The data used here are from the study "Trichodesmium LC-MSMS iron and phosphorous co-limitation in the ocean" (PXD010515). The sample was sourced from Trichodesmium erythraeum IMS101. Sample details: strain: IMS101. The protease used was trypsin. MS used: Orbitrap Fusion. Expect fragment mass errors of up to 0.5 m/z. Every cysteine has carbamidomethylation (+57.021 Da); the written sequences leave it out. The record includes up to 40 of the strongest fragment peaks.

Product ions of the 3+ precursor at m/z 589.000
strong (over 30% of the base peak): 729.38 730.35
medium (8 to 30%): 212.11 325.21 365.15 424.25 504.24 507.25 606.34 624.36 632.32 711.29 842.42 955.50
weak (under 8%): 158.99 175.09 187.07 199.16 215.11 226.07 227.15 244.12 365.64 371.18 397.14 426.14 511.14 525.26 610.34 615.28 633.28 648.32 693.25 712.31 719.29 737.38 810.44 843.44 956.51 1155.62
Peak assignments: 175.09 (y1 +R) | 504.24 (y4 +SLE) | 632.32 (y5 +Q) | 729.38 (y6 +P) | 365.15 (y6++) | 842.42 (y7 +L) | 955.50 (y8 +I) | 1155.62 (y10 +TV) | 187.07 (b2 +AD) | 511.14 (b5 +PNL) | 610.34 (b6 +V) | 711.29 (b7 +T) | 810.44 (b8 +V) | 615.28 (y5-NH3) | 693.25 (b7-H2O) | 158.99 (a2) | 633.28 (y5 isotope) | 730.35 (y6 isotope) | 843.44 (y7 isotope)
Call: ADPNLVTVILPQSLER
Match confidence: very high, 99%
Mods: none; Molecular formula: C78H133N21O25; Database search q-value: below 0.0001; From protein: DNA recombination-mediator protein A (Tery_2745, Q110Z5); Position in protein: 77-92; Order taken from the database: A1-D2, P3-L5, S13-E15